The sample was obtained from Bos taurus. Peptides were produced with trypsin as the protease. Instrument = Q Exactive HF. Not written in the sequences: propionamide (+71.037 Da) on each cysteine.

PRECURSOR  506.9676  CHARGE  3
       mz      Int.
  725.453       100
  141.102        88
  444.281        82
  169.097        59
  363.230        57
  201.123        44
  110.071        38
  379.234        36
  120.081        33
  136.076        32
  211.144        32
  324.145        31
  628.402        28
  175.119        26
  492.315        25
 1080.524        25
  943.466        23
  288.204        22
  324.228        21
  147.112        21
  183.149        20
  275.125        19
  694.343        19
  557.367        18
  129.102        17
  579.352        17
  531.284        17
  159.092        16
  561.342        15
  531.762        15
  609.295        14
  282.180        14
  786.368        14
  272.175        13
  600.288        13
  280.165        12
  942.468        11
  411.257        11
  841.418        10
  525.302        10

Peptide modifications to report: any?
Negative.

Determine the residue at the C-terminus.
K, that is, lysine.

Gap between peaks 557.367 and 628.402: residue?
It works out to 71.035, which fits alanine (A) (residue mass 71.037).

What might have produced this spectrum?
- PAPLLSNTPALPSIK, probability 0.99

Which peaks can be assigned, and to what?
y1-H2O = 129.102 | a2 = 141.102 | y1 = 147.112 | b2 = 169.097 | PL-CO internal = 183.149 | LS internal = 201.123 | PL internal = 211.144 | APL internal = 282.180 | PLL internal = 324.228 | y7++ = 363.230 | b4 = 379.234 | PLLS internal = 411.257 | y4 = 444.281 | b5 = 492.315 | PLLSN internal = 525.302 | y5 = 557.367 | b6-H2O = 561.342 | b6 = 579.352 | y6 = 628.402 | y7 = 725.453